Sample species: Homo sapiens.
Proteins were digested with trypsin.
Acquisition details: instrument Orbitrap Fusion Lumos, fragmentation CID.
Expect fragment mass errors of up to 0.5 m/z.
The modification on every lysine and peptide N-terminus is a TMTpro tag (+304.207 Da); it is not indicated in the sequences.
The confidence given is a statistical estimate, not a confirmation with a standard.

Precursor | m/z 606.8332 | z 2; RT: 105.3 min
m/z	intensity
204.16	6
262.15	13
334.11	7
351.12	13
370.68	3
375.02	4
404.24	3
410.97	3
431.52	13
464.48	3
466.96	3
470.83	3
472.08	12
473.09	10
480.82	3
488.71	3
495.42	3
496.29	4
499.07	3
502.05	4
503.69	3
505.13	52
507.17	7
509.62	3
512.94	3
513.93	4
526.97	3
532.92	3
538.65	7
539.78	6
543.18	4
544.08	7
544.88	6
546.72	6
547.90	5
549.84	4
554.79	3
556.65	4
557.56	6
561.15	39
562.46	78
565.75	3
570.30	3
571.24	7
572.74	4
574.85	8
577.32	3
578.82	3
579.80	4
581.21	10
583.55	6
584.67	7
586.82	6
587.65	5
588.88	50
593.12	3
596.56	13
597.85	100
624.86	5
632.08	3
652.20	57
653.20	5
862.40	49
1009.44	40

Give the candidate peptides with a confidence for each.
FEAPLFNA, 99%

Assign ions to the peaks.
351.12: y3; 561.15: y5; 581.21: b2; 652.20: b3; 862.40: b5; 1009.44: b6; 334.11: y3-NH3; 543.18: y5-H2O; 597.85: precursor-H2O++; 653.20: b3 M+1

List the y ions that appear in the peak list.
y3 and y5.

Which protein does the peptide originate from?
NADH-ubiquinone oxidoreductase 75 kDa subunit, mitochondrial (NDUFS1, P28331), residues 409 to 416.

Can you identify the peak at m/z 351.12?
Peak m/z 351.12 -> y3: the last 3 residues (FNA), charge 1+.